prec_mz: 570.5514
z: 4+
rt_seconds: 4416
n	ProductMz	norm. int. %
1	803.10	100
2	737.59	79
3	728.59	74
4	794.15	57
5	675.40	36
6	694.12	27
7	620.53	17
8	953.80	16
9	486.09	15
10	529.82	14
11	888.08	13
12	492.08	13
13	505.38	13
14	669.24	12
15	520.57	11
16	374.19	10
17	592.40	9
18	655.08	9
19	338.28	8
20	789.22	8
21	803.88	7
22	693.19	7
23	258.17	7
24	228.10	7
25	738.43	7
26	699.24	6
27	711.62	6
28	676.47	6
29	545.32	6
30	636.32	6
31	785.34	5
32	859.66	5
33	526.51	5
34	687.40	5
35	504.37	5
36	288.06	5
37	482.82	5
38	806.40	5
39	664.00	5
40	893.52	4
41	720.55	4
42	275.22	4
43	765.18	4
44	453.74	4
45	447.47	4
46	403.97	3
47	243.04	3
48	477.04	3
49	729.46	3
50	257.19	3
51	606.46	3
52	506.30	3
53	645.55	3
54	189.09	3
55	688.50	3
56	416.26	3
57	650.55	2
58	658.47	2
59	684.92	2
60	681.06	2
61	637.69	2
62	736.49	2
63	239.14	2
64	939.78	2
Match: ALEIHTAKDFIFSMLGMVQK [secure, 99%]
Formula: C104H167N25O28S2
Calculated mass: 2278.1854 Da
Precursor error: -3.9 ppm
Bonds covered: 9 of 19
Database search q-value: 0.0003
Explained peaks:
- y2, 275.22
- y3, 374.19
- y4, 505.38
- y6, 675.40
- y6++, 338.28
- y7, 806.40
- y8, 893.52
- b7, 736.49
- b11++, 620.53
- b12++, 694.12
- b13++, 737.59
- b13+++, 492.08
- b14++, 803.10
- b15++, 859.66
- b16++, 888.08
- b16+++, 592.40
- b17++, 953.80
- b18+++, 669.24
- y2-H2O, 257.19
- y2-NH3, 258.17
- y5-NH3, 545.32
- b13-H2O++, 728.59
- b14-H2O++, 794.15
- y4 iso1, 506.30
- y6 iso1, 676.47

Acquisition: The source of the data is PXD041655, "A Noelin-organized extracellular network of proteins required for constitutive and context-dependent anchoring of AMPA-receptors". The study's record names Mus musculus and Rattus norvegicus. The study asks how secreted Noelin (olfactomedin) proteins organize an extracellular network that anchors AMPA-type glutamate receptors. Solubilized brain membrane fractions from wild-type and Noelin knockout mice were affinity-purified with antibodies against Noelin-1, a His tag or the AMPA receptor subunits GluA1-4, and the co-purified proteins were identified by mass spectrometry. Recorded for this sample: method: Orbitrap Elite, nanoLC-MS/MS, CID top-10, positive; genotype: wild type; treatment: affinity purification with anti-GluA1-4 antibody mix. Proteins were cut into peptides with trypsin. Peptides were fragmented with CID. The fragment scans are low resolution (about ±0.5 m/z).